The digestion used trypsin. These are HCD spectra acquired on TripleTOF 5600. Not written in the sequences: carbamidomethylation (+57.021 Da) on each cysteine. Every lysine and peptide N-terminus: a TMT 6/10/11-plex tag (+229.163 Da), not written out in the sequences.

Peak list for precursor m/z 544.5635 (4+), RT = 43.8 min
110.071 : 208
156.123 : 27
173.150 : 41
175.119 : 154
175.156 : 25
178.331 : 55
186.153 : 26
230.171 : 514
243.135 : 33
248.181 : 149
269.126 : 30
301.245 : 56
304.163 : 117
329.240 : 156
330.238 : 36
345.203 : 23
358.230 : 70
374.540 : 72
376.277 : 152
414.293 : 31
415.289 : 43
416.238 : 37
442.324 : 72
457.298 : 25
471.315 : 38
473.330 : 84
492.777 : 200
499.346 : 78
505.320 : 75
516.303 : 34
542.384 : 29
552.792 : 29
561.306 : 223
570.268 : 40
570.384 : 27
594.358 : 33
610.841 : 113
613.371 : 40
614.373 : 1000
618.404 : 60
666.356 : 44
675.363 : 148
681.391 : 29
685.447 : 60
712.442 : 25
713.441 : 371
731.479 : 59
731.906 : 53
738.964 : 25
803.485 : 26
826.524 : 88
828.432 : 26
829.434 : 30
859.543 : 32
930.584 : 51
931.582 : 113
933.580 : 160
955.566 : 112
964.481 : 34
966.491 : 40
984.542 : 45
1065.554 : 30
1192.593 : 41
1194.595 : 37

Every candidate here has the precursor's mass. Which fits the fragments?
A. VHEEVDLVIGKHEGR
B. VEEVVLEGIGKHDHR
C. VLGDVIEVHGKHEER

Result: C, VLGDVIEVHGKHEER.

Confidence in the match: very high, 99%
Identified fragments: immonium H at 110.07 | y1 at 175.12 | tag ion at 230.17 | int(IE) at 243.14 | a1 at 301.25 | y2 at 304.16 | b1 at 329.24 | y7³⁺ at 374.54 | int(GK) at 415.29 | b2 at 442.32 | y6²⁺ at 492.78 | b3 at 499.35 | y7-NH3²⁺ at 552.79 | y7²⁺ at 561.31 | y4 at 570.27 | y8²⁺ at 610.84 | b4 at 614.37 | y9-H2O²⁺ at 666.36 | y9²⁺ at 675.36 | int(GKHE) at 681.39 | a5 at 685.45 | b5 at 713.44 | y10²⁺ at 731.91 | b11²⁺ at 803.49 | b6 at 826.52 | b7 at 955.57 | y6 at 984.54